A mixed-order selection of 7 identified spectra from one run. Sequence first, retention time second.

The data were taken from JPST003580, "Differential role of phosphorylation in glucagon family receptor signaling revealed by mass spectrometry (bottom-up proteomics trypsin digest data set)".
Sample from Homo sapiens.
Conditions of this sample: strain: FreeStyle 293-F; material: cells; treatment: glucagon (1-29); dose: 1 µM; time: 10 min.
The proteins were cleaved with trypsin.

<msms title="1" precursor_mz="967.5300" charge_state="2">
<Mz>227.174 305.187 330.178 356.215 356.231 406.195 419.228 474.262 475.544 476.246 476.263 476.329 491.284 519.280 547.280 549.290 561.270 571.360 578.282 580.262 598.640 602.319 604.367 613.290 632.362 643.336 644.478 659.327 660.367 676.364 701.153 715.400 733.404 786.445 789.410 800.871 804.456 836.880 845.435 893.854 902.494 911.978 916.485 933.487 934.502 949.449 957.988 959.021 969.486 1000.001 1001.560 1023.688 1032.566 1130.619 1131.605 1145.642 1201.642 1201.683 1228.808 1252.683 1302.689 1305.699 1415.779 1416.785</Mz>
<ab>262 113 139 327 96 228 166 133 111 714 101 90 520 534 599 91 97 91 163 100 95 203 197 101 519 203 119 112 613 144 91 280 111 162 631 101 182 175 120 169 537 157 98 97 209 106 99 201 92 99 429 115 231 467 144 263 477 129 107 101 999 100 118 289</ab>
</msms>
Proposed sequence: ILEYLTAEVLELAGNASK
Posterior probability: 99%
Other candidates: none found
Assignments:
mz,ion
227.174,b2
305.187,y3
356.215,b3
406.195,LEY internal
419.228,y4
476.246,y5
491.284,a4
519.280,b4
547.280,y6
604.367,a5
632.362,b5
643.336,y7-NH3
660.367,y7
715.400,b6-H2O
733.404,b6
786.445,b7-H2O
789.410,y8
804.456,b7
845.435,y16-H2O(2+)
902.494,y9
933.487,b8
959.021,p-NH3(2+)
1001.560,y10
1032.566,b9
1130.619,y11
1145.642,b10
1201.642,y12
1302.689,y13
1415.779,y14
Eluted at 72.4 min

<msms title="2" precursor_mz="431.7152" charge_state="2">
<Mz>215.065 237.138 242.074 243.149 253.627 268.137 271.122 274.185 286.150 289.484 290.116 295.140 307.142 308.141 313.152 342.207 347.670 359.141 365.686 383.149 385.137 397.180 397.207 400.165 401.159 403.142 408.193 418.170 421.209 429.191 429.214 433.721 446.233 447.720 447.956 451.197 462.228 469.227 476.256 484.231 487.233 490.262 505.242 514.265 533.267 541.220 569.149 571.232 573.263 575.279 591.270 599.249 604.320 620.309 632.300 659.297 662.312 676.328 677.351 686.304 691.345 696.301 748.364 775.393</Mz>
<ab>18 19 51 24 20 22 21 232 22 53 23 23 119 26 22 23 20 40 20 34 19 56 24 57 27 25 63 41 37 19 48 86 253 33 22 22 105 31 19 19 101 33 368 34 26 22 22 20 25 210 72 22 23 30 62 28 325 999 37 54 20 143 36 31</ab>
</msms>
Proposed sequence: SVTEGDVR
Posterior probability: 99%
Other candidates: none found
Assignments:
mz,ion
274.185,y2
403.142,TEGD internal
429.214,y4-NH3
446.233,y4
571.232,b6-H2O
575.279,y5
659.297,y6-NH3
676.328,y6
775.393,y7
Eluted at 14.7 min

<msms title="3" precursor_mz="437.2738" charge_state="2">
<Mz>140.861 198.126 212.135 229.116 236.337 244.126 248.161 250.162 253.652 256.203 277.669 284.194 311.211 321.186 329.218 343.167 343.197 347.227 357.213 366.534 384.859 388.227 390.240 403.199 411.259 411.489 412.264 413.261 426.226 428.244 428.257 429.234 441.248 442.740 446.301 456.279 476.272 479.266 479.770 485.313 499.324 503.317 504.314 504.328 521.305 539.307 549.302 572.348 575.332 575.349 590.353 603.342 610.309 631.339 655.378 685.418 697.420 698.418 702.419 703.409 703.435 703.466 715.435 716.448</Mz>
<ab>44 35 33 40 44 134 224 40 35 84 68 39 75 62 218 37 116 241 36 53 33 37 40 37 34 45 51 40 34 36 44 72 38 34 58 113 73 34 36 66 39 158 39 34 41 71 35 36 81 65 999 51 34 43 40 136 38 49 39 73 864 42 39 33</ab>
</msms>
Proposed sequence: (+57.02)-ILSGVVTK
Posterior probability: 90%
Other candidates: none found
Assignments:
mz,ion
248.161,y2
256.203,a2
284.194,b2
329.218,y3-H2O
343.197,SGVV internal
347.227,y3
357.213,LSGV internal
428.244,b4
446.301,y4
485.313,y5-H2O
503.317,y5
572.348,y6-H2O
590.353,y6
685.418,y7-H2O
703.435,y7
Eluted at 30.2 min

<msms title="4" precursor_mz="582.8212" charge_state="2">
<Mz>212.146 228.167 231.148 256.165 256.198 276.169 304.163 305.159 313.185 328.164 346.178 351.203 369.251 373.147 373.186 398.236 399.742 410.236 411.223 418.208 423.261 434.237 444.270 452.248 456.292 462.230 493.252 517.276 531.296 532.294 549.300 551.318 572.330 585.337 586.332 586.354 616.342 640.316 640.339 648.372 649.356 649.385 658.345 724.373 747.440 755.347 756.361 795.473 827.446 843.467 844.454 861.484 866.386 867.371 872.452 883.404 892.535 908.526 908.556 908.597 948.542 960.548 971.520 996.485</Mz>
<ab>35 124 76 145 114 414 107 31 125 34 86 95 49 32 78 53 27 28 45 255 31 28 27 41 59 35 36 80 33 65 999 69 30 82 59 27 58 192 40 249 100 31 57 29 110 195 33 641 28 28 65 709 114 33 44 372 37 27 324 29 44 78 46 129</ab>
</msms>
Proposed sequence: (+57.02)-FVNVVPTFGK
Posterior probability: 85%
Other candidates: none found
Assignments:
mz,ion
276.169,a2
304.163,b2
313.185,VNV internal
328.164,PTF-H2O internal
346.178,PTF internal
351.203,y3
410.236,NVVP internal
418.208,b3
434.237,y4-H2O
452.248,y4
517.276,b4
531.296,y5-H2O
549.300,y5
616.342,b5
648.372,y6
747.440,y7
843.467,y8-H2O
844.454,y8-NH3
861.484,y8
960.548,y9
Eluted at 52.5 min

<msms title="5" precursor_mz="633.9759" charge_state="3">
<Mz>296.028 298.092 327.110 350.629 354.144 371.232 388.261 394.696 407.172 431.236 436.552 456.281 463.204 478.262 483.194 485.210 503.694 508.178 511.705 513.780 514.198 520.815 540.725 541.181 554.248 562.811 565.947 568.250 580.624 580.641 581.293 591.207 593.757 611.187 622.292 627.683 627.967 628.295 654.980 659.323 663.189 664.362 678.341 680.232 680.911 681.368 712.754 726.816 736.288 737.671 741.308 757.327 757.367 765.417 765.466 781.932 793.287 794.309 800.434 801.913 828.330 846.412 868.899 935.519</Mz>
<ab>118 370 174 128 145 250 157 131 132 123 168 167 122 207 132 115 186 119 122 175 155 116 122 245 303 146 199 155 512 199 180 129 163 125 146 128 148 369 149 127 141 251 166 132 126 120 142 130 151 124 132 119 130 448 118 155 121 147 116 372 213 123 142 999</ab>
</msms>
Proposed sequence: C(+57.02)HENSSLHGITFEQIK
Posterior probability: 99%
Other candidates: none found
Assignments:
mz,ion
298.092,b2
371.232,y3-NH3
388.261,y3
431.236,y7-NH3(2+)
483.194,b8(2+)
511.705,b9(2+)
541.181,b4
568.250,b10(2+)
580.624,y15(3+)
611.187,b5-NH3
627.967,p-H2O(3+)
628.295,p-NH3(3+)
664.362,y5
765.417,y6
801.913,y14(2+)
828.330,b7
868.899,b15-NH3(2+)
935.519,y8
Eluted at 35.4 min

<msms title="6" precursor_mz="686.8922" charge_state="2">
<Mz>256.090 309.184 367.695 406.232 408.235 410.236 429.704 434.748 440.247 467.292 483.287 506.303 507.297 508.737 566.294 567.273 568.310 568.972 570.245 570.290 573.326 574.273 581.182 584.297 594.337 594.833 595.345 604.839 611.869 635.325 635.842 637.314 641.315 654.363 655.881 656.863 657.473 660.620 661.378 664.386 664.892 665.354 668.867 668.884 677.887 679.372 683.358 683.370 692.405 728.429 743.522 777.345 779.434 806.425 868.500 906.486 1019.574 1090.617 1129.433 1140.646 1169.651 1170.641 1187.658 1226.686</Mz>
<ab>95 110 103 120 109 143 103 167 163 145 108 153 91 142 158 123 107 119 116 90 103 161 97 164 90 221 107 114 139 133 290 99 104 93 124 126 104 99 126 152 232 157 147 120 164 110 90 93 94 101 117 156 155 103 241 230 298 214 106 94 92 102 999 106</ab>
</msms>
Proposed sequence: (+57.02)-KPALQSSVVATSK
Posterior probability: 85%
Other candidates: K(+57.02)PALQSSVVATSK [5%]
Localization is not certain.
Assignments (top candidate):
mz,ion
406.232,y4
434.748,b8(2+)
467.292,b4
594.337,y12(2+)
595.345,b5
604.839,b12-H2O(2+)
664.386,b6-H2O
665.354,b6-NH3
677.887,p-H2O(2+)
868.500,b8
906.486,y9
1019.574,y10
1090.617,y11
1169.651,y12-H2O
1170.641,y12-NH3
1187.658,y12
1226.686,b12
Eluted at 21.0 min

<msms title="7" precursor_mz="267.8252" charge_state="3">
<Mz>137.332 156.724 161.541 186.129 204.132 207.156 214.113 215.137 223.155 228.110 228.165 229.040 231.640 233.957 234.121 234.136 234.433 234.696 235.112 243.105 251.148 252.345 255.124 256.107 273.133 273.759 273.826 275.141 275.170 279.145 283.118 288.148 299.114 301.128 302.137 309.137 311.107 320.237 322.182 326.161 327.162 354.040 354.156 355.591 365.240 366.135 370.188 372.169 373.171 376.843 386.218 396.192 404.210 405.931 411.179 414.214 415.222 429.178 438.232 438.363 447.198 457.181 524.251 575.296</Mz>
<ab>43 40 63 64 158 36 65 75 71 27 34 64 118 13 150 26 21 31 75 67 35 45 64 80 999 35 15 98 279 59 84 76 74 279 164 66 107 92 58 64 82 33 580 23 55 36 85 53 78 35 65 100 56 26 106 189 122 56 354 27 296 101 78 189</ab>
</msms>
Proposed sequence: IIHYAGK
Posterior probability: 95%
Other candidates: none found
Assignments:
mz,ion
204.132,y2
275.170,y3
288.148,y5(2+)
438.232,y4
575.296,y5
Eluted at 15.2 min